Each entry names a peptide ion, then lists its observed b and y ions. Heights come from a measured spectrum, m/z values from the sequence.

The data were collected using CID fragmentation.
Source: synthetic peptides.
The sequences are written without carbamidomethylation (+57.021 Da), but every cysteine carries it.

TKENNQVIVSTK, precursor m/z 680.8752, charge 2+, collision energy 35
230.1499: 153 b2
248.1605: 52 y2
323.7103: 16 y6^2
335.1925: 533 y3
359.1925: 127 b3
434.2609: 436 y4
444.7611: 10 y8^2
464.2484: 19 b8^2
473.2354: 49 b4
547.3450: 378 y5
557.2986: 20 b10^2
566.3038: 16 y10^2
587.2784: 49 b5
607.8224: 27 b11^2
630.3513: 119 y11^2
646.4134: 231 y6
715.3369: 53 b6
774.4720: 117 y7
814.4053: 223 b7
888.5149: 168 y8
927.4894: 327 b8
1002.5579: 476 y9
1026.5579: 480 b9
1113.5898: 191 b10
1131.6005: 999 y10
1214.6376: 46 b11

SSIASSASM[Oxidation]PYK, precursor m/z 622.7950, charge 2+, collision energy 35
175.0713: 1 b2
288.1554: 180 b3
310.1761: 31 y2
359.1925: 349 b4
400.1864: 37 y7^2
407.2289: 901 y3
446.2245: 112 b5
479.2209: 50 y9^2
533.2566: 84 b6
535.7630: 432 y10^2
554.2643: 297 y4
579.2790: 21 y11^2
604.2937: 180 b7
641.2963: 670 y5
691.3257: 75 b8
712.3334: 502 y6
799.3655: 578 y7
838.3611: 359 b9
886.3975: 999 y8
935.4139: 12 b10
957.4346: 682 y9
1070.5187: 39 y10
1098.4772: 253 b11

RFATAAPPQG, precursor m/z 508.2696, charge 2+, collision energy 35
204.0979: 3 y2
274.1530: 1 b5^2
301.1506: 39 y3
304.1768: 3 b2
358.1979: 22 b7^2
375.2139: 12 b3
398.2034: 890 y4
406.7243: 33 b8^2
469.2405: 69 y5
470.7536: 327 b9^2
476.2616: 17 b4
540.2776: 7 y6
547.2987: 77 b5
618.3358: 999 b6
641.3253: 10 y7
712.3624: 3 y8
715.3886: 53 b7
812.4413: 2 b8
859.4308: 1 y9